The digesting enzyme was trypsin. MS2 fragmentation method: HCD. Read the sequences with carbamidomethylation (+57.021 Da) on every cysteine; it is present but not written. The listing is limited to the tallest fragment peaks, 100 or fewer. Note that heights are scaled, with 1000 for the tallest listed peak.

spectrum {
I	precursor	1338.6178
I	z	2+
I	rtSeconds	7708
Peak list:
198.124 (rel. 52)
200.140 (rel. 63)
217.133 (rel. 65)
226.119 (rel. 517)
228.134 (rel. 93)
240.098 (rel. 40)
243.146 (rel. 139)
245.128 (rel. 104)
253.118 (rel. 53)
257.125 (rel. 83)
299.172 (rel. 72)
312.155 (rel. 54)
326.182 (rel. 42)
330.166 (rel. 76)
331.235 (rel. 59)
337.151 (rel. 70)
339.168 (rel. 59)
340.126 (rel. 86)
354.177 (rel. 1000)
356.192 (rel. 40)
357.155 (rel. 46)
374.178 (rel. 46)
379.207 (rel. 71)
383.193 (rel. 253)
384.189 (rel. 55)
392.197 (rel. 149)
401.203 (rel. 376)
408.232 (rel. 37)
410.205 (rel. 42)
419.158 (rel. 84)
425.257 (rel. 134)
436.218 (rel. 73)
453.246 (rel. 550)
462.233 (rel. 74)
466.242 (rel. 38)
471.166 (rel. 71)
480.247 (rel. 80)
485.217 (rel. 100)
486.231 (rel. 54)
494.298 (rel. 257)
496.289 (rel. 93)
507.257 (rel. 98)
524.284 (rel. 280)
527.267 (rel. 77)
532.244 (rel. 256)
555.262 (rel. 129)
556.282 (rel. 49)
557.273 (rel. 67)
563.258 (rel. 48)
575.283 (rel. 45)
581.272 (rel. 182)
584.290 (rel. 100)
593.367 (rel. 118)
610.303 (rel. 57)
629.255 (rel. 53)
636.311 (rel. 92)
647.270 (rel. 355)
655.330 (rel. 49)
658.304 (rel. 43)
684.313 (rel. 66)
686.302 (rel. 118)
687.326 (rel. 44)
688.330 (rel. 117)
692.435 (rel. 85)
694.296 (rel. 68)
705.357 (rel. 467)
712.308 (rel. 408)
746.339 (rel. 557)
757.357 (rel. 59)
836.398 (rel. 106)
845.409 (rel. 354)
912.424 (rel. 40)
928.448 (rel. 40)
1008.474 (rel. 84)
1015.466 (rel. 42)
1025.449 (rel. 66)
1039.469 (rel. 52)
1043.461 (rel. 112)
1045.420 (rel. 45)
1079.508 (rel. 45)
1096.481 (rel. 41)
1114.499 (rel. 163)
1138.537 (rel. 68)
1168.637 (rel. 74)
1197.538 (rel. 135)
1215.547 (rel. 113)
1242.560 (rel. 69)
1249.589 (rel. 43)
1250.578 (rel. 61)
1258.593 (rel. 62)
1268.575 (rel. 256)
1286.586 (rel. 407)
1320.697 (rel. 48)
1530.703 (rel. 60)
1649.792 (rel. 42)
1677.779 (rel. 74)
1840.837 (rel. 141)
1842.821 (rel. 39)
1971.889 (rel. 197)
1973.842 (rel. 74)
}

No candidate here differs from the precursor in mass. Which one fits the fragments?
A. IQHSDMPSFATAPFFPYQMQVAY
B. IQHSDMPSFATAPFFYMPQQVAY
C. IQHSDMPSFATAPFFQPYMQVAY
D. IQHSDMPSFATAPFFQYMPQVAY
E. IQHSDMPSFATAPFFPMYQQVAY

Best fit: B
Compare the matched b and y ions: 12 for A, 16 for B, 12 for C, 12 for D and 12 for E.

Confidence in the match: 0.99
Peak assignments: y2 253.118 | QVA internal 299.172 | HSD internal 340.126 | PQQ internal 354.177 | QQV internal 356.192 | b3 379.207 | PFF internal 392.197 | PQQV internal 453.246 | y4-H2O 462.233 | b4 466.242 | HSDM internal 471.166 | y4 480.247 | MPQQ internal 485.217 | PQQVA internal 524.284 | PFFY internal 555.262 | b5-H2O 563.258 | PSFATA internal 575.283 | b5 581.272 | a6 684.313 | PFFYM internal 686.302 | y6-NH3 688.330 | b6-H2O 694.296 | y6 705.357 | b6 712.308 | y7 836.398 | a9 1015.466 | b9-H2O 1025.449 | b9 1043.461 | b10-H2O 1096.481 | b10 1114.499 | b11-H2O 1197.538 | b11 1215.547 | a12 1258.593 | b12-H2O 1268.575 | b12 1286.586 | b14 1530.703 | b15 1677.779 | b16 1840.837 | b17 1971.889